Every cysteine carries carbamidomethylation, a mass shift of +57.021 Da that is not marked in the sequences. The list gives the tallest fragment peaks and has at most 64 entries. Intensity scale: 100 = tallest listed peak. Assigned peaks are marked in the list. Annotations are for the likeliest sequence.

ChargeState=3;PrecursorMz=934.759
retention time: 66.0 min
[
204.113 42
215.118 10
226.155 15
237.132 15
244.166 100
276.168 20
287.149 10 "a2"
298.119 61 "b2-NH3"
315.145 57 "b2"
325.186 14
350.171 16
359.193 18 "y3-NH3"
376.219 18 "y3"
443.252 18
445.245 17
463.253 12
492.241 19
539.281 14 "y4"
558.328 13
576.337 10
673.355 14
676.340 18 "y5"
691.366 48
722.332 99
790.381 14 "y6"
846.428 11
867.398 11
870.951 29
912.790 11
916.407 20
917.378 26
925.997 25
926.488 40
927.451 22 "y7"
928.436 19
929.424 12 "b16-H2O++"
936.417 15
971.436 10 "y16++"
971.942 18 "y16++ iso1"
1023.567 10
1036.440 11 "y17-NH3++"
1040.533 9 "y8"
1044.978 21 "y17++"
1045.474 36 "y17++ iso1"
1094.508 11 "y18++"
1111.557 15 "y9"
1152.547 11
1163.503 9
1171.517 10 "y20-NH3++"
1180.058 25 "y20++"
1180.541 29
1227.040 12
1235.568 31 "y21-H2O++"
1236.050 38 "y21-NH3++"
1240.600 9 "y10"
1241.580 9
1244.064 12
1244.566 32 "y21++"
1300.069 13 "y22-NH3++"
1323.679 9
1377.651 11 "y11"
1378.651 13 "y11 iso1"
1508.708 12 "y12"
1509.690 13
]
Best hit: WQEGNVFSCSVMHEALHNHYTQK, high / WQQGNVFSCSVMHEALHNHYTQK via the M+1 peak, very low
Another sequence also explains some of the peaks.
Calculated mass: 2801.2439 Da | Backbone bonds with an ion: 15 of 22 | Source protein: Immunoglobulin heavy constant gamma 4 (IGHG4, P01861) | Protein's organism: Homo sapiens | Neutral mass: 2801.255 Da

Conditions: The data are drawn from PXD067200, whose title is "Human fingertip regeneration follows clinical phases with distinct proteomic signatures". The origin of the sample is Homo sapiens. enzyme=trypsin. Note that the instrument was Q Exactive HF.